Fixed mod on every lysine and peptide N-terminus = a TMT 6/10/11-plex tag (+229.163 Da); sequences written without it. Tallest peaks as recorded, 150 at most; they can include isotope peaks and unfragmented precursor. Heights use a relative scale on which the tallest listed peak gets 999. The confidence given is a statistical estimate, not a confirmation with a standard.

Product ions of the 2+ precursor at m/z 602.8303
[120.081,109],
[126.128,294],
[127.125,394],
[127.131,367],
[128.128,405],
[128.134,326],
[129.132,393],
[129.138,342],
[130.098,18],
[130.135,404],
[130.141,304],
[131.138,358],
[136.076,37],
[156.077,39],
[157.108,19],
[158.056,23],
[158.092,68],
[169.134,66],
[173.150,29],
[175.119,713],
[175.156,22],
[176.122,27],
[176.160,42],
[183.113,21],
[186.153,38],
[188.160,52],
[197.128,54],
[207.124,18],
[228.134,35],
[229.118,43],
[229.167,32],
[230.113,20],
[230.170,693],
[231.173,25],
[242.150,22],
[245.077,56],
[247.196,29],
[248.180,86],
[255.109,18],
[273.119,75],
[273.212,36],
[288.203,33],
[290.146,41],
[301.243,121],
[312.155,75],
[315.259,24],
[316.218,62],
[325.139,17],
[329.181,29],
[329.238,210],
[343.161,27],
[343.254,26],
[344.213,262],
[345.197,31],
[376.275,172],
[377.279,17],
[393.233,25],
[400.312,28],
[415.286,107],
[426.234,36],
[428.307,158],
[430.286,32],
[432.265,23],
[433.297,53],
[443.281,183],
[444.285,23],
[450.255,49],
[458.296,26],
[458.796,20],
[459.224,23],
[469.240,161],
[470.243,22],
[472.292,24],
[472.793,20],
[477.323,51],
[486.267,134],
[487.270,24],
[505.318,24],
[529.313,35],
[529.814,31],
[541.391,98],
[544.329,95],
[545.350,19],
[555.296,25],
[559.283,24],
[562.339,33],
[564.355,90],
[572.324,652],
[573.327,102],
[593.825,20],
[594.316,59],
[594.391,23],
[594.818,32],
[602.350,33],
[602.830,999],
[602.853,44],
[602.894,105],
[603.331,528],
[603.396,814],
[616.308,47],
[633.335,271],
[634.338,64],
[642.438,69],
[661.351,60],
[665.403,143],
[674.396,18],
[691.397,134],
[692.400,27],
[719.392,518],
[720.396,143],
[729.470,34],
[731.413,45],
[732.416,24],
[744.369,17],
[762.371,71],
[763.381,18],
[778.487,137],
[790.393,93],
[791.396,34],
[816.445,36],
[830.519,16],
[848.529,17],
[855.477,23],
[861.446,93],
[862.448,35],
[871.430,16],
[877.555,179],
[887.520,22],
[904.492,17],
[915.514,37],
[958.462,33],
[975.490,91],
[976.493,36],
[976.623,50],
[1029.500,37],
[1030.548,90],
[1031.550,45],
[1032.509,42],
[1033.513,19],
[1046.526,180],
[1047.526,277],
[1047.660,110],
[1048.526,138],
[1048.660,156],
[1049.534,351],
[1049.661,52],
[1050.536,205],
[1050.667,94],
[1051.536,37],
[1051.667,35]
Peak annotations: y1 = 175.119, y2 = 290.146, y4 = 486.267, y5 = 633.335, y6 = 762.371, y7 = 861.446, b1 = 344.213, b2 = 443.281, b3 = 572.324, b4 = 719.392, b5 = 816.445, b6 = 915.514, b7 = 1030.548, y1-H2O = 157.108, y1-NH3 = 158.092, y2-NH3 = 273.119, y4-NH3 = 469.240, y5-NH3 = 616.308, y6-H2O = 744.369, b3-NH3 = 555.296, a1 = 316.218, a2 = 415.286, a3 = 544.329, a4 = 691.397, a6 = 887.520, precursor-H2O^2 = 593.825, precursor-NH3^2 = 594.316, precursor^2 = 602.830, int. PV-CO = 169.134, int. PV = 197.128, int. VE = 229.118, int. PVD = 312.155, int. FPVD = 459.224, F immonium = 120.081, cleaved tag = 230.170, reporter = 126.128, reporter = 127.125, reporter = 127.131, reporter = 128.128, reporter = 128.134, reporter = 129.132, reporter = 129.138, reporter = 130.135, reporter = 130.141, reporter = 131.138, y1 13C = 176.122, cleaved tag 13C = 231.173, b2 13C = 444.285, y4-NH3 13C = 470.243, y4 13C = 487.270, b3 13C = 573.327, precursor-NH3^2 13C = 594.818, precursor^2 13C = 603.331, y5 13C = 634.338, a4 13C = 692.400, b4 13C = 720.396, y6 13C = 763.381, y7 13C = 862.448, b7 13C = 1031.550
Matches:
- NVEFPVDR - 0.99
PTMs: only the fixed ones | Calculated mass: 1203.6451 Da | Precursor error: +0.8 ppm | Matched intensity: 64% | Bond coverage: 7 of 7 | Taxon: Drosophila melanogaster | Neutral mass: 1203.646 Da
Probably mixed in: VVLTSTK/2 at m/z 603.40, with y1 = 376.275, b2 = 428.307, y2 = 477.323, b3 = 541.391, y3 = 564.355, b4 = 642.438, y4 = 665.403, b5 = 729.470, y5 = 778.487, b6 = 830.519, y6 = 877.555

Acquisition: The sample is from Drosophila melanogaster. Experimental condition: run type: fraction series; strain: w1118; material: thorax (skeletal muscle), male; mixed conditions: age 1 week and 8 weeks; fraction: 10. The protease here was trypsin. Mass spectrometer Orbitrap Fusion, fragmentation HCD.